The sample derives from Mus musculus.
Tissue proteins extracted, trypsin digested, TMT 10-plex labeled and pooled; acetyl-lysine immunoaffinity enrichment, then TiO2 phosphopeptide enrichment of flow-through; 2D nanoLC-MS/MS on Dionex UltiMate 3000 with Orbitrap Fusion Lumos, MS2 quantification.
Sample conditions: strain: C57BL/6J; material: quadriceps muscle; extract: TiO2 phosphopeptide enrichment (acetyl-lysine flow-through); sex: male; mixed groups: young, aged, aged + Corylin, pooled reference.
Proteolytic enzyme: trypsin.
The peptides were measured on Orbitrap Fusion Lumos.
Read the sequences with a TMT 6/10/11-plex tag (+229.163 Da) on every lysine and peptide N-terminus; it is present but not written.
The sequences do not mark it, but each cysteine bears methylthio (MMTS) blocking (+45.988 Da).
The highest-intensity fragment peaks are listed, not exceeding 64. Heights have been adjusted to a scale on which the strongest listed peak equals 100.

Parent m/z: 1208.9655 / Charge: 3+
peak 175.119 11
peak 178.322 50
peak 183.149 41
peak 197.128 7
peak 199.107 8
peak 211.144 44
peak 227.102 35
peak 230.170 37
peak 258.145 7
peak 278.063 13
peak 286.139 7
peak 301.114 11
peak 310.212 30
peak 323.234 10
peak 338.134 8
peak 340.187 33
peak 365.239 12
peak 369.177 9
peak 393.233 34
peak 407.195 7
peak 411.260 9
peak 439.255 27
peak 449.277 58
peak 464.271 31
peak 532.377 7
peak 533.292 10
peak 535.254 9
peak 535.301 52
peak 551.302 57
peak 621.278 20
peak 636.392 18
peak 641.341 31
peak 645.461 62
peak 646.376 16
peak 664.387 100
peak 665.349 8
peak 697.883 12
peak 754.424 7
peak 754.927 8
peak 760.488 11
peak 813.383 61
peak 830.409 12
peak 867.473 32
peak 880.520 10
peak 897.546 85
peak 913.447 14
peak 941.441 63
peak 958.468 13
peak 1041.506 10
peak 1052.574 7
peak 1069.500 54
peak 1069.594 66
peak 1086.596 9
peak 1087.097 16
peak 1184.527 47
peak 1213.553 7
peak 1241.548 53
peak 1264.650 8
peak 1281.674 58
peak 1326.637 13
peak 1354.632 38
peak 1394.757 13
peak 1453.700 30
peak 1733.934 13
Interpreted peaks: y1 = 175.119, y2 = 532.377, y3 = 645.461, y3(2+) = 323.234, y4 = 760.488, y5 = 897.546, y5(2+) = 449.277, y7 = 1069.594, y7(2+) = 535.301, y9 = 1281.674, y9(2+) = 641.341, y10 = 1394.757, y10(2+) = 697.883, y11(2+) = 754.424, y13 = 1733.934, y13(2+) = 867.473, y17(2+) = 1086.596, b1 = 393.233, b2 = 464.271, b3 = 551.302, b4 = 664.387, b5 = 813.383, b6 = 941.441, b7 = 1069.500, b8 = 1184.527, b9 = 1241.548, b10 = 1354.632, b11 = 1453.700, y5-17 = 880.520, y7-17 = 1052.574, y9-17 = 1264.650, b3-18 = 533.292, b4-18 = 646.376, a1 = 365.239, a4 = 636.392, a6 = 913.447, a7 = 1041.506, a9 = 1213.553, a10 = 1326.637, int(PI-28) = 183.149, int(VP) = 197.128, int(EP-28) = 199.107, int(PI) = 211.144, int(EP) = 227.102, int(CQ) = 278.063, int(N(deam)GI) = 286.139, int(QN(deam)G) = 301.114, int(IVP) = 310.212, int(PEI) = 340.187, int(PIVE) = 439.255, int(PIVEPE) = 665.349, whole tag = 230.170, y11(2+) 13C = 754.927, y17(2+) 13C = 1087.097
Ranking:
1) YASICQQN(deam)GIVPIVEPEILPDGDHDLKR: 98%
Modifications: deamidation on N8; Cleavages seen: 21 of 27; Observed mass: 3623.875 Da